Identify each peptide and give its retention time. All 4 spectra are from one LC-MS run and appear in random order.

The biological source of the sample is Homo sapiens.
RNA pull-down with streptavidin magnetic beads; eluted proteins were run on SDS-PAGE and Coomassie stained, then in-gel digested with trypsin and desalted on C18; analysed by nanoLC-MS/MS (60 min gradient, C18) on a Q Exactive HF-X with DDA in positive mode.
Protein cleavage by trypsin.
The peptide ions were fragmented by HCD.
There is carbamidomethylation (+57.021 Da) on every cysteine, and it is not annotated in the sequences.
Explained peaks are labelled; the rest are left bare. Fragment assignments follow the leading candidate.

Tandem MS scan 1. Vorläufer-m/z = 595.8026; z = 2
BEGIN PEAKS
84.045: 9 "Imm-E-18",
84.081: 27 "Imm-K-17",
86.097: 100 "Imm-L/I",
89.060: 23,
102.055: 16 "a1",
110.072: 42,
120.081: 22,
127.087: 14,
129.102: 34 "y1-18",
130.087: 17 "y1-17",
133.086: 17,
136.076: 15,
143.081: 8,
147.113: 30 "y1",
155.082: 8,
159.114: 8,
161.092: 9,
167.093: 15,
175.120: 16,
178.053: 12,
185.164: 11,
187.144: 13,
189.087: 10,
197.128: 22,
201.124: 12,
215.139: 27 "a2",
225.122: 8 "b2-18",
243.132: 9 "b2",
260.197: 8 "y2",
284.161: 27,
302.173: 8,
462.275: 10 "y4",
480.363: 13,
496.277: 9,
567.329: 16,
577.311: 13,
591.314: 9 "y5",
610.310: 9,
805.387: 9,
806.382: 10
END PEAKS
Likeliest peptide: ELEDLEAMIK
Confidence: high
Also possible: n/a
Retention time: 52.0 min

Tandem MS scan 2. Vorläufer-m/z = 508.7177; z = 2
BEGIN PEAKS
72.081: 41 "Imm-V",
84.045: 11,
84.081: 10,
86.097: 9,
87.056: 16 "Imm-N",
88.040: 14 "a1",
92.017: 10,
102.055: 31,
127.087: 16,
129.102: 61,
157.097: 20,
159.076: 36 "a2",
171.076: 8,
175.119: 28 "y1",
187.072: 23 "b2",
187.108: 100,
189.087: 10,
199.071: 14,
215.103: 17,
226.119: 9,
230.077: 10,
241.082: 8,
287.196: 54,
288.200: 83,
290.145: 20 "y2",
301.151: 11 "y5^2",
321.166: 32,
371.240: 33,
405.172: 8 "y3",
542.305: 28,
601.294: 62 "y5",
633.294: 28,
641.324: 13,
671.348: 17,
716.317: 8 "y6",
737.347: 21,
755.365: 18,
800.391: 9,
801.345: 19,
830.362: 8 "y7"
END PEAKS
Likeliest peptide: DANDPVDDR
Confidence: high
Also possible: n/a
Retention time: 21.4 min

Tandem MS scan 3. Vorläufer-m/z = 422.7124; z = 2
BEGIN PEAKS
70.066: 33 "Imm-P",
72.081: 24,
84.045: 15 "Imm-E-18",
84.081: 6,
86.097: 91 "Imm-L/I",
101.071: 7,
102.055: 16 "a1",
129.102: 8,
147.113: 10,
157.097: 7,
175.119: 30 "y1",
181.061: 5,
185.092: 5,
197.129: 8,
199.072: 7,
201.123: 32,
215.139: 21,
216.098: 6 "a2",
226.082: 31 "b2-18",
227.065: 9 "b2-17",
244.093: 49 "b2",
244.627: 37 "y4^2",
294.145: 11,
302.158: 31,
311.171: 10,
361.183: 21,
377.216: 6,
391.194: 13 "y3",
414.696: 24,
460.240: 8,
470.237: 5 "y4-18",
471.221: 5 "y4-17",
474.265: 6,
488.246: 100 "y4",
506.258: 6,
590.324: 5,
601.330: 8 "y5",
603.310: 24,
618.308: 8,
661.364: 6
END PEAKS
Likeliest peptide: ENIPTDR
Confidence: high
Also possible: n/a
Retention time: 23.8 min

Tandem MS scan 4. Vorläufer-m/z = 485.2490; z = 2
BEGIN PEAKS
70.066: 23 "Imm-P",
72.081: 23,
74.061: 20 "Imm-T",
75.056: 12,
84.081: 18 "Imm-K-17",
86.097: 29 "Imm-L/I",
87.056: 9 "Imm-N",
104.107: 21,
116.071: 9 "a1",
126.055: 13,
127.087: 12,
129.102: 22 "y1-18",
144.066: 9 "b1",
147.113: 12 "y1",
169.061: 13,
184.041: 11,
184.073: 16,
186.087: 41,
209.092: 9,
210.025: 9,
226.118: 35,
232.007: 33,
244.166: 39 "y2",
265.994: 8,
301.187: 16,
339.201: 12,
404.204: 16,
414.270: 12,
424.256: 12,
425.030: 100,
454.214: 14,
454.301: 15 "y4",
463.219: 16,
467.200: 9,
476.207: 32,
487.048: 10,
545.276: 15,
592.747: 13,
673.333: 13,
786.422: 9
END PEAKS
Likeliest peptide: [Acetyl]-TNEEPLPK
Confidence: high
Also possible: n/a
Retention time: 26.5 min